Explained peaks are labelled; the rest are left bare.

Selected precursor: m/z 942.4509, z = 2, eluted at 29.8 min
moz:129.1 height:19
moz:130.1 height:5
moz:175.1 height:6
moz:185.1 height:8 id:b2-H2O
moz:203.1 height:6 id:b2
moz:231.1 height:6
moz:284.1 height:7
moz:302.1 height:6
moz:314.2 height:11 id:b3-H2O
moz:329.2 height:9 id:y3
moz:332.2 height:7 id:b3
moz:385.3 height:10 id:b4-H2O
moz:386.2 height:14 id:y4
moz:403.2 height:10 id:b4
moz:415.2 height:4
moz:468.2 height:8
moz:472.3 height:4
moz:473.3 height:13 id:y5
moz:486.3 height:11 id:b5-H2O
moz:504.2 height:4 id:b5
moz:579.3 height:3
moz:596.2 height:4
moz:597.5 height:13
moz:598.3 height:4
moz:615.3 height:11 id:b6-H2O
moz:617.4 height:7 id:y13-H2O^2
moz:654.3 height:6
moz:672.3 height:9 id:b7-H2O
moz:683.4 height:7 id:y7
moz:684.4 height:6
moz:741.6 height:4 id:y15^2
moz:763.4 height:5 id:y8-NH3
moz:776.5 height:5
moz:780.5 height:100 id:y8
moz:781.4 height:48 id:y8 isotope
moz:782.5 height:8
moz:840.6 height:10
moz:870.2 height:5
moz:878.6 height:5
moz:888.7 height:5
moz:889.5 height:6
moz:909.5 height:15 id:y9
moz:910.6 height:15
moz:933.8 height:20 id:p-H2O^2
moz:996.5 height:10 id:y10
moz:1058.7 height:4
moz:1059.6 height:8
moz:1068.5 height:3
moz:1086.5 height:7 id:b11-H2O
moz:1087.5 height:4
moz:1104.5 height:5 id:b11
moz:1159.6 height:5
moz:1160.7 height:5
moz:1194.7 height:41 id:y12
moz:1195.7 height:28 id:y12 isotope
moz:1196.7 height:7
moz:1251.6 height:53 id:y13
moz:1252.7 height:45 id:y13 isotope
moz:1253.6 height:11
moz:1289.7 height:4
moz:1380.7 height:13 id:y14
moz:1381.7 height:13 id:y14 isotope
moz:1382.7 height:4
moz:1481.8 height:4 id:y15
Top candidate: TTEATEGPTSEPPLSGPGR
Estimated probability: 99%
Mods: none; Precursor error: -1.9 ppm; Share of listed intensity explained: 72%; Cleavages seen: 13 of 18; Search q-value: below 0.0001; Protein: APC membrane recruitment protein 1 (Amer1, Q7TS75); Protein positions: 33-51; Protein's organism: Mus musculus; Neutral mass: 1882.887 Da

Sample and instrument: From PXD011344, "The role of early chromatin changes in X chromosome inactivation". Material from Mus musculus was analysed. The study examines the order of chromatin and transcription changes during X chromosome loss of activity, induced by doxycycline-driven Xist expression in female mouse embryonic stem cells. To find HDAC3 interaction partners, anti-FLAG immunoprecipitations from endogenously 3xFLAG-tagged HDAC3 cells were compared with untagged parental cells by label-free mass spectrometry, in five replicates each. Experimental condition: strain: TX1072 female embryonic stem cell line or derived clone; material: embryonic stem cell nuclear extract; extract: anti-FLAG immunoprecipitation, on-bead digest. The protein sample was treated with trypsin for digestion. Mass spectrometer Orbitrap Fusion, fragmentation HCD. Fragment masses are of low resolution, good to about 0.5 m/z.